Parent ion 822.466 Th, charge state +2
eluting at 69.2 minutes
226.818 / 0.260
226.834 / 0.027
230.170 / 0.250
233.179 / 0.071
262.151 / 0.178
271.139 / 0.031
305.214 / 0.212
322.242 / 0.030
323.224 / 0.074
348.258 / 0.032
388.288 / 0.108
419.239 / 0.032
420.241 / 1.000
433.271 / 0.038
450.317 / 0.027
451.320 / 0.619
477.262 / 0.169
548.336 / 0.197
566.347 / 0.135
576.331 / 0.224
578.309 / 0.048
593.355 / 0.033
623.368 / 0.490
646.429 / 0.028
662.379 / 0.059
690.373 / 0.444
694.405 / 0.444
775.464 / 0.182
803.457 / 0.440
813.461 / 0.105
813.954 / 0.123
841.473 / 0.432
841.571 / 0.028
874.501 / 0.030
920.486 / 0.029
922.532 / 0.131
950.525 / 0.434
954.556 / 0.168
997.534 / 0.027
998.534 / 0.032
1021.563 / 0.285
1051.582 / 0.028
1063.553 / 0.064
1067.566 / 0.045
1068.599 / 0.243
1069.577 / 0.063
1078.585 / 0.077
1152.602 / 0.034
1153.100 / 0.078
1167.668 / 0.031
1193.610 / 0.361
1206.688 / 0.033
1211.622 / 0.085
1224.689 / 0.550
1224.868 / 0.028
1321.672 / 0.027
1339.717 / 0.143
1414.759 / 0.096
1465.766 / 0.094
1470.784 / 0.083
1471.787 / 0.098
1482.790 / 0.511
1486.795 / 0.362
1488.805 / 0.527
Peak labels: y1+ (451.32) | y2+ (566.35) | y3+ (623.37) | y4+ (694.41) | y5+ (841.47) | y6+ (954.56) | y7+ (1068.60) | y8+ (1167.67) | y9+ (1224.69) | b1+ (420.24) | b2+ (477.26) | b3+ (576.33) | b4+ (690.37) | b5+ (803.46) | b6+ (950.53) | b7+ (1021.56) | b8+ (1078.59) | b9+ (1193.61) | y7-NH3+ (1051.58) | y9-H2O+ (1206.69) | a3+ (548.34) | a4+ (662.38) | a5+ (775.46) | a6+ (922.53) | precursor-H2O++ (813.46) | precursor-NH3++ (813.95) | internal GVN (271.14) | intact tag (305.21)
First choice: (+304.21)-N(+0.98)GVNLFAGDK(+304.21)
Chance of being right: 99%
Could also be: n/a
Mods: a TMTpro tag on the N-terminus, deamidation on N1 and a TMTpro tag on K10 | Formula: C61[13C]14H120N14[15N]4O22 | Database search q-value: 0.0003

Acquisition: Cleaved with trypsin. Acquisition was done on Orbitrap Fusion Lumos.